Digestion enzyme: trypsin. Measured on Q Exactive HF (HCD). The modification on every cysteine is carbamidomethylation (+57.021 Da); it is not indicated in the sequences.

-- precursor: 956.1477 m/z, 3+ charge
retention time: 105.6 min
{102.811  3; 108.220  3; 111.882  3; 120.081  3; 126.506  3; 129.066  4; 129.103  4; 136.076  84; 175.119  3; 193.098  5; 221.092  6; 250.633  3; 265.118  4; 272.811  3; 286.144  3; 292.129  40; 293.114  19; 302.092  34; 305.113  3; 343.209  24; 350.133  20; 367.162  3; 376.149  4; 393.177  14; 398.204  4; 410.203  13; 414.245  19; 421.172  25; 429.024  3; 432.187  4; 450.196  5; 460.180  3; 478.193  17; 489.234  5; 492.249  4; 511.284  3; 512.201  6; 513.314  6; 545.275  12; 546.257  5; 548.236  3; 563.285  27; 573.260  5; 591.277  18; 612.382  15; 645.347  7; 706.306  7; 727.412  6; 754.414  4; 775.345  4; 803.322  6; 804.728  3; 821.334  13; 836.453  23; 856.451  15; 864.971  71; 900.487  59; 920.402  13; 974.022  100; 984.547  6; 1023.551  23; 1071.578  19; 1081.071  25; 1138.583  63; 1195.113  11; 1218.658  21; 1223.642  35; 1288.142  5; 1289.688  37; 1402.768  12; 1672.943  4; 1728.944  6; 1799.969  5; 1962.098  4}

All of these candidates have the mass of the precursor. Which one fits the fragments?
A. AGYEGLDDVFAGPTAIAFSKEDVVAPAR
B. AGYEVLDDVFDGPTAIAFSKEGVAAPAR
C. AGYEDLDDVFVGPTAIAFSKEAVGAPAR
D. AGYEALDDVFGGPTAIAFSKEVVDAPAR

The answer is A.

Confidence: 99%
Matched peaks: {"120.081": "immonium F", "129.066": "b2", "136.076": "immonium Y", "175.119": "y1", "193.098": "int(GY-28)", "221.092": "int(GY)", "265.118": "int(YE-28)", "292.129": "b3", "293.114": "int(YE)", "343.209": "y3", "350.133": "int(GYE)", "393.177": "a4", "414.245": "y4", "421.172": "b4", "450.196": "a5", "460.180": "b5-18", "478.193": "b5", "492.249": "int(FSKE)", "513.314": "y5", "563.285": "a6", "591.277": "b6", "612.382": "y6", "645.347": "y12(2+)", "706.306": "b7", "727.412": "y7", "803.322": "b8-18", "821.334": "b8", "836.453": "y16(2+)", "856.451": "y8", "864.971": "y17(2+)", "900.487": "y18(2+)", "920.402": "b9", "974.022": "y19(2+)", "984.547": "y9", "1023.551": "y20(2+)", "1071.578": "y10", "1081.071": "y21(2+)", "1138.583": "y22(2+)", "1195.113": "y23(2+)", "1218.658": "y11", "1223.642": "y24(2+)", "1289.688": "y12", "1402.768": "y13", "1728.944": "y17", "1799.969": "y18"}